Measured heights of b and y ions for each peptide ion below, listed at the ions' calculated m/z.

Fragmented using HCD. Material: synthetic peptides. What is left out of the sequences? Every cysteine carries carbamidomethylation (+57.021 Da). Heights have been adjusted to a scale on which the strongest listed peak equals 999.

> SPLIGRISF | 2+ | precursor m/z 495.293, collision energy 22
166.086 ... 230 (y1)
185.092 ... 260 (b2)
253.118 ... 110 (y2)
298.176 ... 500 (b3)
369.237 ... 30 (b7++)
403.250 ... 210 (y7++)
411.260 ... 310 (b4)
412.753 ... 140 (b8++)
451.777 ... 430 (y8++)
579.325 ... 999 (y5)
624.383 ... 40 (b6)
692.409 ... 679 (y6)
737.467 ... 110 (b7)
805.493 ... 460 (y7)
824.499 ... 110 (b8)

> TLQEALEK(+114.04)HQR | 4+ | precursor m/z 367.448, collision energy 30
175.119 ... 420 (y1)
215.139 ... 450 (b2)
220.622 ... 140 (y3++)
271.144 ... 120 (y5+++)
303.178 ... 779 (y2)
341.691 ... 310 (y4++)
343.198 ... 180 (b3)
406.212 ... 509 (y5++)
440.236 ... 999 (y3)
462.754 ... 679 (y6++)
472.240 ... 280 (b4)
498.273 ... 529 (y7++)
543.277 ... 30 (b5)
562.794 ... 150 (y8++)
626.823 ... 30 (y9++)
682.374 ... 320 (y4)
683.365 ... 150 (y10++)
811.417 ... 390 (y5)
924.501 ... 60 (y6)

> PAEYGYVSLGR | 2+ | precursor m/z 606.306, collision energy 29
169.097 ... 679 (b2)
175.119 ... 40 (y1)
232.140 ... 60 (y2)
298.140 ... 729 (b3)
345.224 ... 50 (y3)
432.257 ... 260 (y4)
461.203 ... 180 (b4)
518.225 ... 70 (b5)
531.325 ... 250 (y5)
681.288 ... 80 (b6)
694.388 ... 240 (y6)
751.410 ... 999 (y7)
780.356 ... 30 (b7)
914.473 ... 849 (y8)
1043.516 ... 919 (y9)
1114.553 ... 609 (y10)

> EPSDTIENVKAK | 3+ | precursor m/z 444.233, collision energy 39
147.113 ... 328 (y1)
218.150 ... 593 (y2)
227.103 ... 16 (b2)
344.703 ... 47 (y6++)
346.245 ... 780 (y3)
401.245 ... 94 (y7++)
445.313 ... 312 (y4)
451.769 ... 47 (y8++)
530.209 ... 31 (b5)
559.356 ... 500 (y5)
688.399 ... 999 (y6)
801.483 ... 203 (y7)
902.531 ... 78 (y8)

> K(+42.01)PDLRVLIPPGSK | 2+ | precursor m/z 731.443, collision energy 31
147.113 ... 30 (y1)
234.145 ... 40 (y2)
268.166 ... 20 (b2)
291.166 ... 10 (y3)
376.227 ... 10 (b6++)
383.193 ... 40 (b3)
388.219 ... 120 (y4)
432.769 ... 60 (b7++)
485.272 ... 939 (y5)
489.311 ... 70 (b8++)
537.837 ... 70 (b9++)
540.350 ... 160 (y10++)
597.864 ... 50 (y11++)
598.356 ... 30 (y6)
646.390 ... 40 (y12++)
652.378 ... 20 (b5)
751.446 ... 20 (b6)
864.530 ... 140 (b7)
977.614 ... 999 (b8)
1074.667 ... 20 (b9)
1079.693 ... 50 (y10)
1228.741 ... 40 (b11)
1291.773 ... 30 (y12)
1315.773 ... 30 (b12)

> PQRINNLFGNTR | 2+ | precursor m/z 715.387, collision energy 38
175.119 ... 999 (y1)
226.119 ... 460 (b2)
276.167 ... 210 (y2)
362.198 ... 250 (b6++)
382.220 ... 430 (b3)
418.741 ... 100 (b7++)
447.231 ... 380 (y4)
495.304 ... 60 (b4)
594.299 ... 529 (y5)
602.831 ... 150 (y10++)
609.347 ... 130 (b5)
666.860 ... 140 (y11++)
707.383 ... 939 (y6)
723.390 ... 380 (b6)
821.426 ... 320 (y7)
836.474 ... 250 (b7)
935.469 ... 719 (y8)
983.542 ... 210 (b8)
1040.564 ... 220 (b9)
1048.553 ... 769 (y9)
1154.607 ... 120 (b10)
1255.654 ... 110 (b11)

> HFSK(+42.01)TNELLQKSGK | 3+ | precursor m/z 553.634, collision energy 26
147.113 ... 110 (y1)
204.134 ... 90 (y2)
271.640 ... 20 (b4++)
274.164 ... 20 (y5++)
285.135 ... 290 (b2)
291.166 ... 200 (y3)
322.164 ... 60 (b5++)
330.706 ... 180 (y6++)
372.167 ... 10 (b3)
379.185 ... 140 (b6++)
387.248 ... 240 (y7++)
419.261 ... 210 (y4)
443.706 ... 909 (b7++)
451.769 ... 70 (y8++)
500.248 ... 130 (b8++)
508.790 ... 90 (y9++)
542.272 ... 300 (b4)
547.320 ... 569 (y5)
559.314 ... 60 (y10++)
643.320 ... 160 (b5)
644.367 ... 70 (y11++)
660.404 ... 999 (y6)
687.883 ... 659 (y12++)
728.383 ... 80 (b12++)
756.894 ... 70 (b13++)
757.363 ... 290 (b6)
761.417 ... 709 (y13++)
773.488 ... 390 (y7)
886.405 ... 769 (b7)
902.531 ... 160 (y8)
999.489 ... 310 (b8)
1016.573 ... 70 (y9)
1112.573 ... 80 (b9)
1117.621 ... 40 (y10)
1240.632 ... 20 (b10)

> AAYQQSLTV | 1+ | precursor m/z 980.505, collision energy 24
434.203 ... 190 (b4)
547.309 ... 270 (y5)
562.262 ... 529 (b5)
649.294 ... 390 (b6)
675.367 ... 130 (y6)
762.378 ... 999 (b7)
838.430 ... 130 (y7)
863.426 ... 649 (b8)

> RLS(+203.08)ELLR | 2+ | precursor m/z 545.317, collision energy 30
175.119 ... 999 (y1)
270.192 ... 30 (b2)
288.203 ... 40 (y2)
401.287 ... 320 (y3)
689.346 ... 230 (b4)
820.441 ... 130 (y5)
915.515 ... 519 (b6)
933.525 ... 290 (y6)

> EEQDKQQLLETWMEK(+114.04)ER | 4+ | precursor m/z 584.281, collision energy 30
175.119 ... 160 (y1)
259.092 ... 70 (b2)
273.653 ... 30 (y3++)
304.162 ... 190 (y2)
338.175 ... 20 (y4++)
379.669 ... 50 (b6++)
387.151 ... 10 (b3)
403.695 ... 170 (y5++)
443.699 ... 30 (b7++)
496.735 ... 140 (y6++)
500.241 ... 100 (b8++)
526.264 ... 10 (y11+++)
546.299 ... 490 (y3)
547.258 ... 140 (y7++)
556.783 ... 40 (b9++)
611.780 ... 100 (y8++)
621.304 ... 40 (b10++)
630.273 ... 40 (b5)
668.322 ... 160 (y9++)
671.828 ... 40 (b11++)
675.342 ... 999 (y4)
724.864 ... 40 (y10++)
758.332 ... 50 (b6)
806.383 ... 839 (y5)
886.390 ... 60 (b7)
992.462 ... 250 (y6)
999.474 ... 40 (b8)
1093.510 ... 210 (y7)
1112.558 ... 20 (b9)
1222.552 ... 80 (y8)
1335.636 ... 20 (y9)
1342.649 ... 20 (b11)

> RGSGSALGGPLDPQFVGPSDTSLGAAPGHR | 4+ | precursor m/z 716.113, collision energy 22
175.119 ... 11 (y1)
233.630 ... 22 (y4++)
315.172 ... 22 (b7++)
333.178 ... 22 (y7++)
343.683 ... 55 (b8++)
372.193 ... 89 (b9++)
389.720 ... 22 (y8++)
420.720 ... 155 (b10++)
445.215 ... 11 (b5)
466.252 ... 133 (y4)
477.262 ... 89 (b11++)
516.253 ... 122 (b6)
523.599 ... 22 (y16+++)
534.775 ... 377 (b12++)
537.289 ... 44 (y5)
583.302 ... 33 (b13++)
598.636 ... 999 (y18+++)
608.326 ... 33 (y6)
629.337 ... 255 (b7)
633.315 ... 178 (y13++)
636.978 ... 122 (y19+++)
647.331 ... 144 (b14++)
661.826 ... 544 (y14++)
665.348 ... 144 (y7)
686.358 ... 155 (b8)
707.024 ... 222 (y21+++)
711.360 ... 377 (y15++)
720.865 ... 233 (b15++)
726.031 ... 78 (y22+++)
743.379 ... 355 (b9)
745.038 ... 44 (y23+++)
770.399 ... 100 (b16++)
778.432 ... 22 (y8)
782.733 ... 11 (y24+++)
784.894 ... 222 (y16++)
798.910 ... 33 (b17++)
840.432 ... 22 (b10)
848.924 ... 44 (y17++)
865.464 ... 11 (y9)
897.450 ... 744 (y18++)
953.516 ... 78 (b11)
954.964 ... 155 (y19++)
1011.506 ... 22 (y20++)
1060.032 ... 67 (y21++)
1068.543 ... 377 (b12)
1088.543 ... 11 (y22++)
1117.053 ... 33 (y23++)
1293.655 ... 11 (b14)

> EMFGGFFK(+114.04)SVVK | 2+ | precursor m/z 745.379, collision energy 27
147.113 ... 200 (y1)
246.181 ... 170 (y2)
261.090 ... 450 (b2)
432.282 ... 200 (y4)
513.293 ... 70 (y8++)
541.803 ... 130 (y9++)
615.338 ... 999 (y10++)
674.420 ... 230 (y5)
680.858 ... 120 (y11++)
821.488 ... 559 (y6)
968.556 ... 230 (y7)
1025.578 ... 340 (y8)
1082.599 ... 839 (y9)
1229.668 ... 519 (y10)

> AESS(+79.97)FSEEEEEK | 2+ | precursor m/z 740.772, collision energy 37
147.113 ... 330 (y1)
201.087 ... 769 (b2)
276.155 ... 220 (y2)
405.198 ... 200 (y3)
534.241 ... 300 (y4)
663.283 ... 390 (y5)
792.326 ... 300 (y6)
879.358 ... 999 (y7)
1026.426 ... 180 (y8)

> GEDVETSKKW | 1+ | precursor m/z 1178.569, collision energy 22
461.287 ... 50 (y3)
530.209 ... 30 (b5)
548.319 ... 50 (y4)
631.257 ... 70 (b6)
649.367 ... 90 (y5)
718.289 ... 150 (b7)
778.409 ... 40 (y6)
846.384 ... 230 (b8)
877.478 ... 150 (y7)
974.479 ... 999 (b9)
992.505 ... 70 (y8)